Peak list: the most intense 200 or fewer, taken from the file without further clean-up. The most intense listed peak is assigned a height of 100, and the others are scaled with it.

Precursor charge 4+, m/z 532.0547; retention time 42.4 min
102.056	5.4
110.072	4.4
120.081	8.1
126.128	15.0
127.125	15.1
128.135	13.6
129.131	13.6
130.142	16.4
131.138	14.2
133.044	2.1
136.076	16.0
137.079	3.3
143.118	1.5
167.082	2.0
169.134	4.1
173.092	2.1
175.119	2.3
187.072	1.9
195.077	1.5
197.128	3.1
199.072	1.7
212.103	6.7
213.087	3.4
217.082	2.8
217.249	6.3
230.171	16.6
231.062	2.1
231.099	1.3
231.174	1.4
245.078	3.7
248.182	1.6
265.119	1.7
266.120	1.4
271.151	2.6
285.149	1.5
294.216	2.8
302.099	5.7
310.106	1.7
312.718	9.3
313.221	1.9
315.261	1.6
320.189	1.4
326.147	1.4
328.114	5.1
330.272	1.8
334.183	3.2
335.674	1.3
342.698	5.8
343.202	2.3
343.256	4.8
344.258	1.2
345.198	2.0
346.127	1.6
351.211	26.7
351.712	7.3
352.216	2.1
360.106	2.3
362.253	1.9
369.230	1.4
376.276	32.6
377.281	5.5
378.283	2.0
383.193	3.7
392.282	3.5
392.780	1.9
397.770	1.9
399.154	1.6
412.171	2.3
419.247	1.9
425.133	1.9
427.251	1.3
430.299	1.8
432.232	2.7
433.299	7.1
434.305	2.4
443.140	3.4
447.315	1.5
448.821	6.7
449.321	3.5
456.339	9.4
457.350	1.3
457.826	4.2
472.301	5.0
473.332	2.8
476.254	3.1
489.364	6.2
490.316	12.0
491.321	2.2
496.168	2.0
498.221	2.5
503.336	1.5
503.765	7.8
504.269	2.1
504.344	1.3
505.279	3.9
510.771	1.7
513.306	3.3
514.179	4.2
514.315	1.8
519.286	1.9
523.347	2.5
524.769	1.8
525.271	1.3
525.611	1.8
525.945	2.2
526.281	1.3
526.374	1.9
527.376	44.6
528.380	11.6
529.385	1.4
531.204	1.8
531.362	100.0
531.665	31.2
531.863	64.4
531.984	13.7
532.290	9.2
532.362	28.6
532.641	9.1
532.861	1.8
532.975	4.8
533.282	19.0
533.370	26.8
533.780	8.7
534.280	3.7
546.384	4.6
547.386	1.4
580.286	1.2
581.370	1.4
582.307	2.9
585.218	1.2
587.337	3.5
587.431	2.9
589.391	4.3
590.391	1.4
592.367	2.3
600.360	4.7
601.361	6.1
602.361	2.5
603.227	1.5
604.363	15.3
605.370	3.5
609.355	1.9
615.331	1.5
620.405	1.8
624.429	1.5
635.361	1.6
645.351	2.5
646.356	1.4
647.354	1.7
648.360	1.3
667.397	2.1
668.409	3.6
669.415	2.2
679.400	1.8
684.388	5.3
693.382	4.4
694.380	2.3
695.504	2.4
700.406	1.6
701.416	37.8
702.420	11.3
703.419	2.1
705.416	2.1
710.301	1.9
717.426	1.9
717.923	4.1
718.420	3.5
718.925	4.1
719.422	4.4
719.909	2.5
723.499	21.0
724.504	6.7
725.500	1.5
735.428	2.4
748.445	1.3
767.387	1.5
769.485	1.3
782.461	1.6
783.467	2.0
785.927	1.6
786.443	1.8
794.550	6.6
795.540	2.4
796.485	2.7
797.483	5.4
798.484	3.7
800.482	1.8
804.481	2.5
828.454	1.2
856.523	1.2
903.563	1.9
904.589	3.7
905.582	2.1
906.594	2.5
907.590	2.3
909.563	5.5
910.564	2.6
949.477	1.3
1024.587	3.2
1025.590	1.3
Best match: (tmt)-LIAPVADDETAVPNNK(tmt) - 99%
Mods: a TMT 6/10/11-plex tag on the N-terminus and a TMT 6/10/11-plex tag on K16; Formula: C88[13C]8H159N21[15N]2O30; Monoisotopic mass: 2124.1832 Da; Precursor error: +3.0 ppm; Share of listed intensity explained: 41%; Bonds covered: 12 of 15; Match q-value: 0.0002; Protein match: L-lactate dehydrogenase B chain (Ldhb, P42123); Organism: Rattus norvegicus; Observed mass: 2124.190 Da; Order not shown by the fragments: A6-D7, E9-A11
Peak assignments: 527.376 -> b3, 701.416 -> y4, 376.276 -> y1, 351.211 -> y4++, 723.499 -> b5, 230.171 -> tag ion, 130.142 -> reporter, 604.363 -> y3, 127.125 -> reporter, 126.128 -> reporter, 131.138 -> reporter, 129.131 -> reporter, 128.135 -> reporter, 490.316 -> y2, 528.380 -> b3 13C, 702.420 -> y4 13C, 456.339 -> b2, 351.712 -> y4++ 13C, 212.103 -> int(PN), 724.504 -> b5 13C, 342.698 -> y4-NH3++, 302.099 -> int(ADD), 909.563 -> b7, 377.281 -> y1 13C, 102.056 -> immonium E, 684.388 -> y4-NH3, 328.114 -> int(DET-H2O), 343.256 -> b1, 169.134 -> int(PV-CO), 245.078 -> int(DE), 383.193 -> int(PVAD), 605.370 -> y3 13C, 587.337 -> y3-NH3, 213.087 -> int(ET-H2O), 1024.587 -> b8, 197.128 -> int(PV), 217.082 -> int(DE-CO), 910.564 -> b7 13C, 498.221 -> int(PVADD), 695.504 -> a5, 360.106 -> int(DDE), 343.202 -> y4-NH3++ 13C, 491.321 -> y2 13C, 231.062 -> int(DD), 173.092 -> int(TA), 703.419 -> y4 13C2, 352.216 -> y4++ 13C2, 378.283 -> y1 13C2, 187.072 -> int(AD), 800.482 -> y5, 346.127 -> int(DET), 315.261 -> a1, 624.429 -> b4, 529.385 -> b3 13C2, 326.147 -> int(PNN), 231.174 -> tag ion 13C, 231.099 -> int(ET), 1025.590 -> b8 13C, 344.258 -> b1 13C

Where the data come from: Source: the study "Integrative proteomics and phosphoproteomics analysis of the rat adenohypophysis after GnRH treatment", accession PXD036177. Sampled organism(s): Rattus norvegicus. Sample conditions: material: adenohypophysis; multiplexed conditions: negative control and GnRH (gonadorelin) treated. Proteolytic enzyme: trypsin. Mass spectrometer Q Exactive HF, fragmentation HCD.